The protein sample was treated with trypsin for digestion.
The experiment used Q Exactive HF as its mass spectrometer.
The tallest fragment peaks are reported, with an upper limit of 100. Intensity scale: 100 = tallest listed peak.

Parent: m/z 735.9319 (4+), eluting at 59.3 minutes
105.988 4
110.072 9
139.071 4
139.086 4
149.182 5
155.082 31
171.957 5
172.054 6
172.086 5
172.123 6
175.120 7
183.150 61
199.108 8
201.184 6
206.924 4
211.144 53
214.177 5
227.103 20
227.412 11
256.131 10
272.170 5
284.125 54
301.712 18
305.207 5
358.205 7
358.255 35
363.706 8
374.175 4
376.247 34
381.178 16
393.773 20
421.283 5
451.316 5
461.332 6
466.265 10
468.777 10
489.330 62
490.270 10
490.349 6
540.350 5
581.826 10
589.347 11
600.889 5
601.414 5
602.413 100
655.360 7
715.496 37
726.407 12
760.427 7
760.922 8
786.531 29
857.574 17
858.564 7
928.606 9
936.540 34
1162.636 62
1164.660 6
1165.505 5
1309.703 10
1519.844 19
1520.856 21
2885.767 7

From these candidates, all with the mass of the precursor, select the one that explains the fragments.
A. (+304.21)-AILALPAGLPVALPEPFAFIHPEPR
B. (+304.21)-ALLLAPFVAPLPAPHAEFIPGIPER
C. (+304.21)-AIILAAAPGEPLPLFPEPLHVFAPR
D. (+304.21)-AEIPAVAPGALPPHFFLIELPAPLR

Candidate C: (+304.21)-AIILAAAPGEPLPLFPEPLHVFAPR. Tally of matched b and y ions: 6 for A, 6 for B, 21 for C and 2 for D.

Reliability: 0.99
What each peak is: H immonium 110.072 | internal PG 155.082 | y1 175.120 | internal PL-28 183.150 | internal EP-28 199.108 | internal PL 211.144 | internal EP 227.103 | y2 272.170 | internal PGE 284.125 | y6^2 363.706 | b1 376.247 | internal PGEP 381.178 | internal PLPL 421.283 | a2 461.332 | y8^2 468.777 | b2 489.330 | y4 490.270 | y10^2 581.826 | y5 589.347 | b3 602.413 | y11^2 655.360 | b4 715.496 | y6 726.407 | y13^2 760.427 | y13^2 isotope 760.922 | b5 786.531 | b6 857.574 | b7 928.606 | y8 936.540 | y10 1162.636 | y11 1309.703 | y13 1519.844 | y13 isotope 1520.856